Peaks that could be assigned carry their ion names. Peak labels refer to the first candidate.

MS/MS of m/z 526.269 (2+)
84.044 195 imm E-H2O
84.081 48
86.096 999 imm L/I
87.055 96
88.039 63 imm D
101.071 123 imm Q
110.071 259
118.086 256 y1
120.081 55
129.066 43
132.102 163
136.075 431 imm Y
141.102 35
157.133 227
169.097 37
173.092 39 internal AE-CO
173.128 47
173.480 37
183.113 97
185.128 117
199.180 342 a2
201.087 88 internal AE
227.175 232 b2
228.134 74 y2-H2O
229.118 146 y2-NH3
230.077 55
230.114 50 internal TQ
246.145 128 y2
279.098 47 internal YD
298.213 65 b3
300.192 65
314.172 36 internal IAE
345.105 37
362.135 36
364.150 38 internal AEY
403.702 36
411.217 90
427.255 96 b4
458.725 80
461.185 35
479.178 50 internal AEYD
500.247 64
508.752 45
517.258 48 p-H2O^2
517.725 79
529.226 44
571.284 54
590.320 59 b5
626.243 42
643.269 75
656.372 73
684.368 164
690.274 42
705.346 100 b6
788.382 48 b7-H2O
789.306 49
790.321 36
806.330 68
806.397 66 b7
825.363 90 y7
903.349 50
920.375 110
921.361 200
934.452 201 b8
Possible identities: {"IIAEYDTQV": 0.95}
Modifications: none; Molecular formula: C47H74N10O17; Observed mass: 1050.523 Da
Looks chimeric with: ALDNDNYNL, charge 2, m/z 526.24; its peaks: 132.102: y1; 185.128: b2; 529.226: b5; 643.269: b6; 806.330: b7; 920.375: b8

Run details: Sample species: Homo sapiens. Experimental condition: run type: fraction series; strain: SK-N-MC expressing HLA-A*02:01; material: cells; health: Ewing sarcoma; treatment: interferon gamma; dose: 100 IU/mL; time: 24 h; extract: HLA class I peptides (bb7.2 immunoprecipitation); fraction: 5. Note that the peptides were measured with no protease digestion. Mass spectrometer: Orbitrap Fusion. Fragmentation method: HCD.